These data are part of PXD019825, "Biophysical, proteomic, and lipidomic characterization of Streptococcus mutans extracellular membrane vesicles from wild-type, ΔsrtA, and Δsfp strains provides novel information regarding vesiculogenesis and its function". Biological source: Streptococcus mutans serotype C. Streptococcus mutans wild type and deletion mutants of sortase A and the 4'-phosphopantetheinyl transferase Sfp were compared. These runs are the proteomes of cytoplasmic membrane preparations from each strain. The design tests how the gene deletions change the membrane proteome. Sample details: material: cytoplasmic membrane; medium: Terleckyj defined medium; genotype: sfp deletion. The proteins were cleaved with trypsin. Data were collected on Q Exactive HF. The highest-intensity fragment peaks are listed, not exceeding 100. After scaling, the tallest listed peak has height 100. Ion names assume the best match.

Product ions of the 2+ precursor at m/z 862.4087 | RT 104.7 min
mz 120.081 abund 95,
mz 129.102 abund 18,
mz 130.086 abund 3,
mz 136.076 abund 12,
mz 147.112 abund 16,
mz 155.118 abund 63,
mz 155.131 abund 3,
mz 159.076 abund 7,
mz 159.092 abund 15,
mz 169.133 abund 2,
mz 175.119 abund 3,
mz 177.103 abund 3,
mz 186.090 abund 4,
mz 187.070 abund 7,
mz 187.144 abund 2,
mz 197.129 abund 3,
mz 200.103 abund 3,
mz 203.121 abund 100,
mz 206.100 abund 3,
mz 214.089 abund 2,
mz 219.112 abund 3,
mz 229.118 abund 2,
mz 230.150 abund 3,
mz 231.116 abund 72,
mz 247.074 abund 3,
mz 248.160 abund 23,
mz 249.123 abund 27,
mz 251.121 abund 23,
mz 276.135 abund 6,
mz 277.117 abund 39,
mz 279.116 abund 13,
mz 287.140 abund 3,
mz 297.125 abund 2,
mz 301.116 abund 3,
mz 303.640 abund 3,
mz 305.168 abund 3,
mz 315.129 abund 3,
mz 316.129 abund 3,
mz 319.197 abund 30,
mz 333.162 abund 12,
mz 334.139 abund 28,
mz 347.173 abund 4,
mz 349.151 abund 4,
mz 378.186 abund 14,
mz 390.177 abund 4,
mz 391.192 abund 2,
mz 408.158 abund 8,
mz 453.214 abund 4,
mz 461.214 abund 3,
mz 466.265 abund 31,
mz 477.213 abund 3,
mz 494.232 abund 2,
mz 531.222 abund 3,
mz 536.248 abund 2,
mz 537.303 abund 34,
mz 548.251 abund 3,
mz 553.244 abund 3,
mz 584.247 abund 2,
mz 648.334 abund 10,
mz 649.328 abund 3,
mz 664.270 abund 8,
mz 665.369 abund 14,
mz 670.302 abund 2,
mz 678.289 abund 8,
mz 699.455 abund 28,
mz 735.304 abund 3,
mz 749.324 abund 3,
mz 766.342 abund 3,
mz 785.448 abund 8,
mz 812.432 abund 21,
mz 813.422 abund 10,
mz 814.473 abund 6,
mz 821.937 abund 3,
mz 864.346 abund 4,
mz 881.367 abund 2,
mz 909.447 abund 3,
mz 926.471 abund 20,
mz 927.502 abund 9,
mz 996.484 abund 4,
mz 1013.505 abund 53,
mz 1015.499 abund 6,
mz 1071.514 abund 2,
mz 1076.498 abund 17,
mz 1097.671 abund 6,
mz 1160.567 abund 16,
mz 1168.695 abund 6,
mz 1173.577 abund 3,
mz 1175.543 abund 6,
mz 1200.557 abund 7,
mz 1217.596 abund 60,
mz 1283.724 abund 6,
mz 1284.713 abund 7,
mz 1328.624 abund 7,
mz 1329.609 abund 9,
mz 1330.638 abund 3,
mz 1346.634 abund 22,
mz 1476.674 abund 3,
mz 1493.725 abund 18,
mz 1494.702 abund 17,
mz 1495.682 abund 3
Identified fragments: 147.112: y1, 248.160: y2, 319.197: y3, 466.265: y4, 537.303: y5, 812.432: y7, 926.471: y8, 1013.505: y9, 1160.567: y10, 1217.596: y11, 1346.634: y12, 231.116: b2, 378.186: b3, 1476.674: b13, 129.102: y1-H2O, 130.086: y1-NH3, 230.150: y2-H2O, 648.334: y6-NH3, 909.447: y8-NH3, 996.484: y9-NH3, 1200.557: y11-NH3, 1328.624: y12-H2O, 1329.609: y12-NH3, 203.121: a2, 159.076: internal EG-CO, 187.070: internal EG, 200.103: internal QA, 219.112: internal AF, 249.123: internal FE-CO, 251.121: internal MF-CO, 276.135: internal FQ, 277.117: internal FE, 279.116: internal MF, 316.129: internal FEG-H2O, 334.139: internal FEG, 347.173: internal FQA, 349.151: internal FSN, 390.177: internal NFQ, 408.158: internal MFE, 461.214: internal NFQA, 477.213: internal SNFQ, 120.081: immonium F
Call: VMFEGFSNFQAFATK
Confidence: 99%
Elemental formula: C81H114N18O22S
Share of listed intensity explained: 69%
Backbone bonds with an ion: 12 of 14
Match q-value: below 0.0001
Neutral mass: 1722.803 Da